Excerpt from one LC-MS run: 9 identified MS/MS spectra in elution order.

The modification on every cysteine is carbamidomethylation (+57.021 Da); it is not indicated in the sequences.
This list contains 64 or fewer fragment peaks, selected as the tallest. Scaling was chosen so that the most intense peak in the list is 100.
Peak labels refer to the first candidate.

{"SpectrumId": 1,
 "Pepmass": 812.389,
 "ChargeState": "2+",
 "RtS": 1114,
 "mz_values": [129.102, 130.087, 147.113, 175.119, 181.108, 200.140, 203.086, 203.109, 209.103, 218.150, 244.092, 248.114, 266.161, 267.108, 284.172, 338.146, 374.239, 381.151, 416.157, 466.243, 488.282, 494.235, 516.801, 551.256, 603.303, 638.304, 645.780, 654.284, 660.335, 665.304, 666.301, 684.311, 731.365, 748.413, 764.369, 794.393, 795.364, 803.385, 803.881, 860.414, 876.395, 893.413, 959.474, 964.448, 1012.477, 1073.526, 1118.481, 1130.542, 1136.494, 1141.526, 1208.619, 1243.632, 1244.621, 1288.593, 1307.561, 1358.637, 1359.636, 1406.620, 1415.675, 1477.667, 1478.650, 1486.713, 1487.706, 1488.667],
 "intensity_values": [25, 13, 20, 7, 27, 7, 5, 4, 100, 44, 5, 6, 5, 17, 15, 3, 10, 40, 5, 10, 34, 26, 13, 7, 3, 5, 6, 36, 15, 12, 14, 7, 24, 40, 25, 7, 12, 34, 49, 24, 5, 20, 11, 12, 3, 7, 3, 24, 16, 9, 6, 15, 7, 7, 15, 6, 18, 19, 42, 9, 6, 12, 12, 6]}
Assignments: 129.10 -> y1-H2O | 130.09 -> y1-NH3 | 147.11 -> y1 | 181.11 -> a2 | 200.14 -> y2-H2O | 209.10 -> b2 | 218.15 -> y2 | 244.09 -> internal-AGD | 248.11 -> b3-H2O | 374.24 -> y4 | 381.15 -> b4 | 466.24 -> a5 | 488.28 -> y5 | 494.24 -> b5 | 551.26 -> b6 | 654.28 -> b14++ | 660.34 -> y7 | 665.30 -> b7 | 731.37 -> y8 | 764.37 -> b8 | 803.39 -> parent-H2O++ | 803.88 -> parent-NH3++ | 860.41 -> y9 | 893.41 -> b9 | 959.47 -> y10 | 964.45 -> b10 | 1073.53 -> y11 | 1118.48 -> b12-H2O | 1130.54 -> y12 | 1136.49 -> b12 | 1243.63 -> y13 | 1307.56 -> b14 | 1406.62 -> b15 | 1415.68 -> y15 | 1477.67 -> b16 | 1486.71 -> y16 | 1487.71 -> y16 isotope
Best hit: HAGDLGNVEAGDNGVAK - high, 99%
Molecular formula: C66H106N22O26
Explained intensity: 77%
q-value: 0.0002
Source protein: Superoxide dismutase [Cu-Zn] (PSYICH_LOCUS7006, A0A9P0CWJ3)
Precursor neutral mass: 1622.763 Da
Order taken from the database: G3-D4, G11-D12
Further peaks fit a co-eluting peptide: HEAFESDLAAHQDR (2+), giving 175.12 -> y1 | 267.11 -> b2 | 338.15 -> b3 | 1012.48 -> y9 | 1141.53 -> y10 | 1288.59 -> y11 | 1359.64 -> y12 | 1488.67 -> y13

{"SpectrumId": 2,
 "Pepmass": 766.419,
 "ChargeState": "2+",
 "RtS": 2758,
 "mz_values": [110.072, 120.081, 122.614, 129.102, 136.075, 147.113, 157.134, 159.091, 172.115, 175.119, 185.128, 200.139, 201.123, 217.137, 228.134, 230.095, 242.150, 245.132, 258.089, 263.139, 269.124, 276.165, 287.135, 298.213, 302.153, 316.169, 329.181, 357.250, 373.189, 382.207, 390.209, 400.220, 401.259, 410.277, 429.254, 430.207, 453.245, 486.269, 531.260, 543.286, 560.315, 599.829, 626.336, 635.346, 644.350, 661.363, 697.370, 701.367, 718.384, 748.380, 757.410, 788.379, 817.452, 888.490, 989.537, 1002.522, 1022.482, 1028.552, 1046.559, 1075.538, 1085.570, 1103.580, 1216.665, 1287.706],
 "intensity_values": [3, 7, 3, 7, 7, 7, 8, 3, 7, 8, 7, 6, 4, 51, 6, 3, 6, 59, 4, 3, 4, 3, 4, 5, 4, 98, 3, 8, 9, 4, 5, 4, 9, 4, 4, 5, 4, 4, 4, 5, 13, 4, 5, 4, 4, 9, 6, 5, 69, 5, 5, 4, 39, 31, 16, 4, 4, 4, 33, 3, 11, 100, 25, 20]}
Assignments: 157.13 -> internal-LA-CO | 175.12 -> y1 | 185.13 -> internal-LA | 200.14 -> internal-LN-CO | 217.14 -> a2 | 228.13 -> internal-LN | 242.15 -> internal-ALG | 245.13 -> b2 | 276.17 -> y2 | 287.14 -> internal-GGTA | 298.21 -> internal-LAL | 316.17 -> b3 | 329.18 -> internal-LNT | 390.21 -> y3 | 400.22 -> y8-H2O++ | 401.26 -> a4 | 429.25 -> b4 | 486.27 -> b5 | 560.32 -> y5 | 599.83 -> y13-H2O++ | 626.34 -> b7-H2O | 635.35 -> y14-H2O++ | 661.36 -> y6 | 697.37 -> b8-H2O | 718.38 -> y7 | 757.41 -> parent-H2O++ | 817.45 -> y8 | 888.49 -> y9 | 989.54 -> y10 | 1028.55 -> y11-H2O | 1046.56 -> y11 | 1085.57 -> y12-H2O | 1103.58 -> y12 | 1216.67 -> y13 | 1287.71 -> y14
Best hit: MLALGGTAVGTGLNTR - high, 99%
Molecular formula: C64H114N20O21S
Explained intensity: 83%
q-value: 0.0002
Source protein: fumarate hydratase (PSYICH_LOCUS5614, A0A9P0GC51)
Precursor neutral mass: 1530.823 Da
Order taken from the database: M1-L2, G12-L13

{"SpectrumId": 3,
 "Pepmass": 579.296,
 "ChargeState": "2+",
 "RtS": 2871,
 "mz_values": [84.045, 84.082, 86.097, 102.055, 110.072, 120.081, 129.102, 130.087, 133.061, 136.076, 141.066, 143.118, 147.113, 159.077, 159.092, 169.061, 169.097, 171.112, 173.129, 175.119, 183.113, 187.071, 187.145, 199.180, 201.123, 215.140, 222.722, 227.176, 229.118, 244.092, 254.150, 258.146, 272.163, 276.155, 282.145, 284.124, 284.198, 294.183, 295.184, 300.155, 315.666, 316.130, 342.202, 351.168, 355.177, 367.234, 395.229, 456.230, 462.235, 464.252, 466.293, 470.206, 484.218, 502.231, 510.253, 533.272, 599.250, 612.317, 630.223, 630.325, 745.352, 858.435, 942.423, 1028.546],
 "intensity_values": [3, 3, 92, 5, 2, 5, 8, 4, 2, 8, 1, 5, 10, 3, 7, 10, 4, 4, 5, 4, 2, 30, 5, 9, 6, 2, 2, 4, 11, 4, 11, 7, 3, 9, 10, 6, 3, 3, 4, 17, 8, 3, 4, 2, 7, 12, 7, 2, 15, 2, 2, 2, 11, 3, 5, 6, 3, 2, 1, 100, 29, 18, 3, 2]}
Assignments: 84.05 -> imm(E-H2O) | 84.08 -> imm(K-NH3) | 86.10 -> imm(L/I) | 102.06 -> a1 | 129.10 -> y1-H2O | 130.09 -> y1-NH3 | 143.12 -> internal-GL-CO | 147.11 -> y1 | 159.08 -> a2 | 159.09 -> imm(W) | 169.06 -> b2-H2O | 169.10 -> internal-PA | 171.11 -> internal-GL | 187.07 -> b2 | 199.18 -> internal-LL-CO | 201.12 -> internal-LD-CO | 227.18 -> internal-LL | 229.12 -> internal-LD | 258.15 -> y2-H2O | 272.16 -> a3 | 276.16 -> y2 | 282.15 -> b3-H2O | 284.12 -> internal-DPA | 284.20 -> internal-GLL | 300.16 -> b3 | 315.67 -> y5++ | 316.13 -> internal-WE | 342.20 -> internal-LLD | 355.18 -> internal-PAW | 395.23 -> b4-H2O | 462.24 -> y3 | 470.21 -> internal-DPAW | 484.22 -> internal-PAWE | 510.25 -> b5-H2O | 533.27 -> y4 | 612.32 -> y5-H2O | 630.33 -> y5 | 745.35 -> y6 | 858.44 -> y7 | 1028.55 -> y9
Best hit: EGLLDPAWEK - high, 99%
Molecular formula: C53H80N12O17
Explained intensity: 84%
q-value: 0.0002
Source protein: Alpha-actinin, sarcomeric (PSYICH_LOCUS5733, A0A9P0CRR4)
Precursor neutral mass: 1156.577 Da
Order taken from the database: none

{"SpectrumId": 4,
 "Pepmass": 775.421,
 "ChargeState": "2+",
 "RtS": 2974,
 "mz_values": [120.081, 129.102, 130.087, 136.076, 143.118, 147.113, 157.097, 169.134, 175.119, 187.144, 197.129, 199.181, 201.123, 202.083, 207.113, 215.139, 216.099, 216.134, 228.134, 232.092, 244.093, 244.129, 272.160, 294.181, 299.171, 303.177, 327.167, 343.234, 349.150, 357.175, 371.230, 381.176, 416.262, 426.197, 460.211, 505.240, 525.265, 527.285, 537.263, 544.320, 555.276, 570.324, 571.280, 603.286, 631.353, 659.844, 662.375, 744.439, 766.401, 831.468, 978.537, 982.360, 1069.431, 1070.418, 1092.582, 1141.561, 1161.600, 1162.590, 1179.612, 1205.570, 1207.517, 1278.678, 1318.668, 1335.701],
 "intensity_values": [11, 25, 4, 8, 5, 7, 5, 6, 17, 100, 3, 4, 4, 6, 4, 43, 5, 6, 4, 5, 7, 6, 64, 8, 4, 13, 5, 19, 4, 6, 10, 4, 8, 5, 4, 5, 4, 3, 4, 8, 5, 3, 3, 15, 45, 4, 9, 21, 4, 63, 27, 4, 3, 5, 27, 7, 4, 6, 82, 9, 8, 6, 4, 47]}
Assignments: 120.08 -> imm(F) | 129.10 -> internal-GV-CO | 157.10 -> internal-GV | 175.12 -> y1 | 187.14 -> a2 | 197.13 -> b2-H2O | 201.12 -> internal-SI | 202.08 -> internal-SN | 215.14 -> b2 | 216.10 -> internal-SQ | 244.13 -> internal-GVS | 272.16 -> b3 | 303.18 -> y2 | 343.23 -> a4 | 349.15 -> internal-SNF | 371.23 -> b4 | 416.26 -> y3 | 544.32 -> y4 | 555.28 -> b6-NH3 | 631.35 -> y5 | 659.84 -> y12-NH3++ | 744.44 -> y6 | 831.47 -> y7 | 978.54 -> y8 | 1092.58 -> y9 | 1161.60 -> y10-H2O | 1162.59 -> y10-NH3 | 1179.61 -> y10 | 1278.68 -> y11 | 1318.67 -> y12-NH3 | 1335.70 -> y12
Best hit: TIGVSNFSISQIQR - high, 99%
Molecular formula: C67H112N20O22
Explained intensity: 79%
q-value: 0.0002
Source protein: NADP-dependent oxidoreductase domain-containing protein (PSYICH_LOCUS6435, A0A9P0CMC3)
Precursor neutral mass: 1548.827 Da
Order taken from the database: T1-I2

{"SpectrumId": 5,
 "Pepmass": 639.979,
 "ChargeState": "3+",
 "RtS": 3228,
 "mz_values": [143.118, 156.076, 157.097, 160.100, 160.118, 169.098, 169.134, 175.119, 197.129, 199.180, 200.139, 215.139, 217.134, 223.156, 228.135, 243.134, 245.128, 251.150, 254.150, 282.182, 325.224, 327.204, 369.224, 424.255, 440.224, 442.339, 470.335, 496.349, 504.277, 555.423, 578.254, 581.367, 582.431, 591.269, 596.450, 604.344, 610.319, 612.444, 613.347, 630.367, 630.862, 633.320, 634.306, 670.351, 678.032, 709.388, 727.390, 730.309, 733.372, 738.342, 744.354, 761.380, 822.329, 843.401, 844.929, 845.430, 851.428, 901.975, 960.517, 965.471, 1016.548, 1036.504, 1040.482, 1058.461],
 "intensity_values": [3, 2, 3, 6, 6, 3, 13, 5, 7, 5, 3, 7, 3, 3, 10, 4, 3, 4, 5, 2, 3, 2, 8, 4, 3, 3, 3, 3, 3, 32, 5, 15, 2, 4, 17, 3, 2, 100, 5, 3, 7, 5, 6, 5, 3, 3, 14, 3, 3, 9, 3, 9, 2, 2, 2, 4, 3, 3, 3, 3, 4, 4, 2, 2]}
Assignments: 175.12 -> y1 | 504.28 -> y4 | 633.32 -> y5 | 634.31 -> parent-NH3+++ | 730.31 -> b6 | 744.35 -> y6-NH3 | 761.38 -> y6 | 843.40 -> b7 | 1040.48 -> b9-H2O
Best hit: DSNYHLLQSVQESLER - fairly high, 90%
Molecular formula: C81H128N24O30
Explained intensity: 9%
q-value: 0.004
Source protein: glutamate dehydrogenase [NAD(P)(+)] (PSYICH_LOCUS13718, A0A9P0D849)
Precursor neutral mass: 1916.915 Da
Order taken from the database: D1-L6, Q8-V10, S13-E15

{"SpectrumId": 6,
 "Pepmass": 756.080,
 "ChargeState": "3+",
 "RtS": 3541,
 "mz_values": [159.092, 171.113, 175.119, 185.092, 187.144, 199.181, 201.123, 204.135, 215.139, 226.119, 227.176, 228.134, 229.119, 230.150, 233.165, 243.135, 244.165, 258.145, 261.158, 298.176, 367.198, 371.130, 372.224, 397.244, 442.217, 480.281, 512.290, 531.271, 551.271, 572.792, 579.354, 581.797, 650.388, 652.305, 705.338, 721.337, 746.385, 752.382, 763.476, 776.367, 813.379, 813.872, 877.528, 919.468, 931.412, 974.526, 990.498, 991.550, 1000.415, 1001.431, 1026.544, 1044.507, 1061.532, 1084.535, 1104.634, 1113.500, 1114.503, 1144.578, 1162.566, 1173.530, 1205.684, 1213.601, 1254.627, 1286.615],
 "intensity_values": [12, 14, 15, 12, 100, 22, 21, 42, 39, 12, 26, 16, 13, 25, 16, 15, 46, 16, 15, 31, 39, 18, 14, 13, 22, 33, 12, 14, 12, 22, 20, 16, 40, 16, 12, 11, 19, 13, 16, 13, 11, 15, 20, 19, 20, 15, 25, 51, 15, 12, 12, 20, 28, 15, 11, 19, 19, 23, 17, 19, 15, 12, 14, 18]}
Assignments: 171.11 -> internal-LG | 187.14 -> a2 | 204.14 -> y2 | 215.14 -> b2 | 228.13 -> internal-LN | 244.17 -> a3 | 367.20 -> y3 | 480.28 -> y4 | 531.27 -> b11++ | 572.79 -> b12-H2O++ | 579.35 -> y5 | 581.80 -> b12++ | 650.39 -> y6 | 652.31 -> b6 | 752.38 -> b15++ | 763.48 -> y7 | 877.53 -> y8 | 919.47 -> b9 | 974.53 -> y9-NH3 | 990.50 -> b10 | 991.55 -> y9 | 1026.54 -> y20++ | 1044.51 -> b11-NH3 | 1061.53 -> b11 | 1104.63 -> y10 | 1144.58 -> b12-H2O | 1162.57 -> b12 | 1205.68 -> y11
Best hit: TLGENHPAVAATLNNLAVLYGK - high, 99%
Molecular formula: C101H164N28O31
Explained intensity: 56%
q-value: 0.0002
Source protein: Kinesin light chain (PSYICH_LOCUS3857, A0A9P0CLP1)
Precursor neutral mass: 2265.218 Da
Order taken from the database: T1-L2, G3-H6, P7-V9, G21-K22

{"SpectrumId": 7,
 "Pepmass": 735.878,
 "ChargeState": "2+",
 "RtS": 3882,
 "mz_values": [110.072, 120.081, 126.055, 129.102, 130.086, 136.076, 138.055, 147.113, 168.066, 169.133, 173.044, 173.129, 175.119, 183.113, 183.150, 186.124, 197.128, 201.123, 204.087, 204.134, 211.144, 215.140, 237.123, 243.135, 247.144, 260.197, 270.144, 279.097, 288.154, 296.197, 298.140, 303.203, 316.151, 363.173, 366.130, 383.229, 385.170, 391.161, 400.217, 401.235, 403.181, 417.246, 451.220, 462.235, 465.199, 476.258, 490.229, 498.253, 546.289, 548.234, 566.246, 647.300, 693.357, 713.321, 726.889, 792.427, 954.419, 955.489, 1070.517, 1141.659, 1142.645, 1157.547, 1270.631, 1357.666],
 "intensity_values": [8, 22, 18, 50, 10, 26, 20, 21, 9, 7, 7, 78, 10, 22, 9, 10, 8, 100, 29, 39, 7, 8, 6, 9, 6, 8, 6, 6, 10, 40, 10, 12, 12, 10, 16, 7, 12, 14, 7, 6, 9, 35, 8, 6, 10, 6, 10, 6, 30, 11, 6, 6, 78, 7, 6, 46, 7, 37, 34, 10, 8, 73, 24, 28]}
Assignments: 120.08 -> imm(F) | 129.10 -> y1-H2O | 130.09 -> y1-NH3 | 136.08 -> imm(Y) | 147.11 -> y1 | 173.13 -> a2 | 183.11 -> b2-H2O | 186.12 -> y2-H2O | 201.12 -> b2 | 204.13 -> y2 | 247.14 -> internal-VF | 270.14 -> internal-SLS-H2O | 279.10 -> internal-DY | 288.15 -> internal-SLS | 296.20 -> b3-H2O | 298.14 -> internal-LSD-H2O | 303.20 -> y3 | 316.15 -> internal-LSD | 366.13 -> internal-SDY | 383.23 -> b4-H2O | 391.16 -> internal-FEN | 400.22 -> y4-NH3 | 401.24 -> b4 | 403.18 -> internal-SLSD | 417.25 -> y4 | 465.20 -> internal-SDYV | 490.23 -> internal-VFEN | 498.25 -> b5-H2O | 546.29 -> y5 | 693.36 -> y6 | 792.43 -> y7 | 955.49 -> y8 | 1070.52 -> y9 | 1157.55 -> y10 | 1270.63 -> y11 | 1357.67 -> y12
Best hit: ISLSDYVFENVGK - high, 99%
Molecular formula: C67H103N15O22
Explained intensity: 78%
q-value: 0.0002
Source protein: 4-coumarate--CoA ligase (PSYICH_LOCUS8613, A0A9P0GCQ5)
Precursor neutral mass: 1469.741 Da
Order taken from the database: none

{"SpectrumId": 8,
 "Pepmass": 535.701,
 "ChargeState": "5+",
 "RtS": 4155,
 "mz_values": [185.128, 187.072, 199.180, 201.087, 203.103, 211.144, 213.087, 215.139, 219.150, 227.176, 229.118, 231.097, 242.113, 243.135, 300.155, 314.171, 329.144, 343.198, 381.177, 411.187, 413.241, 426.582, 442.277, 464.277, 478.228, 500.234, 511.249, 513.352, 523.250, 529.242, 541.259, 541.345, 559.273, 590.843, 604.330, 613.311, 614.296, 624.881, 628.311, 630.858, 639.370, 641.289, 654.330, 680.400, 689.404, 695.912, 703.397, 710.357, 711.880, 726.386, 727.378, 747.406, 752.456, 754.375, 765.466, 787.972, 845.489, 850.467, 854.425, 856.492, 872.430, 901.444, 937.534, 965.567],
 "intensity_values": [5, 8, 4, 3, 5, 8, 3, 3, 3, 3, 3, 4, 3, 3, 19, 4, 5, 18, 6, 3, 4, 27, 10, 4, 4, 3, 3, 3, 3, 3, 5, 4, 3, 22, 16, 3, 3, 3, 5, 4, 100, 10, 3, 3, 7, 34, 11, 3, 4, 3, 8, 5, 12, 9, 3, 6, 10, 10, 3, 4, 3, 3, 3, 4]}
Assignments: 185.13 -> internal-AL | 187.07 -> b2 | 199.18 -> internal-LI-CO | 201.09 -> internal-EA | 203.10 -> internal-TT | 211.14 -> internal-LP | 213.09 -> internal-TE-H2O | 215.14 -> internal-TL | 227.18 -> internal-LI | 229.12 -> internal-LD | 231.10 -> internal-TE | 243.14 -> internal-IE | 300.16 -> internal-ALD | 314.17 -> internal-IEA | 413.24 -> internal-LDAI | 426.58 -> y11+++ | 464.28 -> y12+++ | 513.35 -> y4 | 541.26 -> b6-H2O | 559.27 -> b6 | 590.84 -> y10++ | 630.86 -> y11-NH3++ | 639.37 -> y11++ | 695.91 -> y12++ | 752.46 -> y13++ | 787.97 -> y14++ | 845.49 -> y15++ | 854.43 -> b9-H2O | 872.43 -> b9
Best hit: GEGTTLIEALDAILPPSRPTEKPLR - fairly high, 90%
Molecular formula: C118H200N32O38
Explained intensity: 62%
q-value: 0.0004
Source protein: Elongation factor 1-alpha (PSYICH_LOCUS10810, A0A9P0CXA2)
Precursor neutral mass: 2673.469 Da
Order taken from the database: G1-E2, G3-L6, I7-A9, P16-E21, K22-R25

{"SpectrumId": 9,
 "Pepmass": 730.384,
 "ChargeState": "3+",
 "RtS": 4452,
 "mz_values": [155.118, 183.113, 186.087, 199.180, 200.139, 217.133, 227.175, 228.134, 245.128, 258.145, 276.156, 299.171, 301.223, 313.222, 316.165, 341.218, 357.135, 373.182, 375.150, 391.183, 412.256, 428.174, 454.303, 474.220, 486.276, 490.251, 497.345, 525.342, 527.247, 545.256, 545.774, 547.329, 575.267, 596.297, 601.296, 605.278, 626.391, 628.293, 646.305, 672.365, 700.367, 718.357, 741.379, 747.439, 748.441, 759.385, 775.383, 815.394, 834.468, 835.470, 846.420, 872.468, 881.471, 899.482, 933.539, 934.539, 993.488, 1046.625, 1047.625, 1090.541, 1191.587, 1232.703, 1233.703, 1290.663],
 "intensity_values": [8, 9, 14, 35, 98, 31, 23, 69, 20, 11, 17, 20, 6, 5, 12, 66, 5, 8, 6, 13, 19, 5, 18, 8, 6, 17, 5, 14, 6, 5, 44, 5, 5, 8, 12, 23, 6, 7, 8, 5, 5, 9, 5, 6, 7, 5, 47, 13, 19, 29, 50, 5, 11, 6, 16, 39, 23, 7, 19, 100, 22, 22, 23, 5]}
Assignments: 200.14 -> a2 | 217.13 -> internal-PF-CO | 228.13 -> b2 | 245.13 -> internal-PF | 258.15 -> y2-H2O | 276.16 -> y2 | 313.22 -> a3 | 316.17 -> internal-PFA | 341.22 -> b3 | 375.15 -> internal-TGSE | 391.18 -> y3 | 454.30 -> b4 | 490.25 -> y4 | 497.35 -> a5 | 525.34 -> b5 | 545.77 -> y10++ | 596.30 -> y11++ | 601.30 -> internal-PFAGID | 605.28 -> y5 | 626.39 -> b6 | 718.36 -> y6 | 775.38 -> y7 | 846.42 -> y8 | 881.47 -> b9-H2O | 899.48 -> b9 | 993.49 -> y9 | 1090.54 -> y10 | 1191.59 -> y11 | 1290.66 -> y12
Best hit: NILIATGSEVTPFAGIDVDEK - high, 99%
Molecular formula: C97H157N23O34
Explained intensity: 64%
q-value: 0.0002
Source protein: Dihydrolipoyl dehydrogenase (PSYICH_LOCUS2886, A0A9P0G820)
Precursor neutral mass: 2188.130 Da
Order taken from the database: N1-I2, G7-E9, E20-K21
Further peaks fit a co-eluting peptide: LIGQIVSSITASLR (2+), giving 227.18 -> b2 | 412.26 -> b4 | 747.44 -> y7 | 834.47 -> y8 | 933.54 -> y9 | 1046.63 -> y10

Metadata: The sample was prepared from Psylliodes chrysocephalus. The sample: material: whole body, adult females (pool of 4). Digestion was done with trypsin. The measurements used Q Exactive as the mass spectrometer and HCD for fragmentation.